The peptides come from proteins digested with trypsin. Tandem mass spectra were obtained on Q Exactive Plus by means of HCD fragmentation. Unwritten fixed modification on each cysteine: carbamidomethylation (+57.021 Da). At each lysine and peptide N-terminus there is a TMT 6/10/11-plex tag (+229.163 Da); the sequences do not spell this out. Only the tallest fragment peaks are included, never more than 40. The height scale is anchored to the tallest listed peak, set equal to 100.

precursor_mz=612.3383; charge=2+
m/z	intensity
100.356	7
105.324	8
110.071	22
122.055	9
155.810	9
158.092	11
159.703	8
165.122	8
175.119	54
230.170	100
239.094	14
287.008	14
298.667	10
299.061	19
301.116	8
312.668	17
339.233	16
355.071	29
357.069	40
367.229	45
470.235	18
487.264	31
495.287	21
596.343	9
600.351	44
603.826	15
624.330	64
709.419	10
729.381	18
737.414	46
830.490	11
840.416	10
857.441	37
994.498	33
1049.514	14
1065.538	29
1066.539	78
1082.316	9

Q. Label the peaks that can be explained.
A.
Imm-H	110.07
y1-NH3	158.09
y1	175.12
tag ion	230.17
a1	339.23
b1	367.23
y4-NH3	470.24
y4	487.26
b2	495.29
y5	600.35
parent-NH3(2+)	603.83
b3	624.33
a4	709.42
b4	737.41
y7-NH3	840.42
y7	857.44

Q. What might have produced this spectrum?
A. HQELPSQR
Confidence: 0.98

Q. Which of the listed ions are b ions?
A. b1, b2, b3 and b4.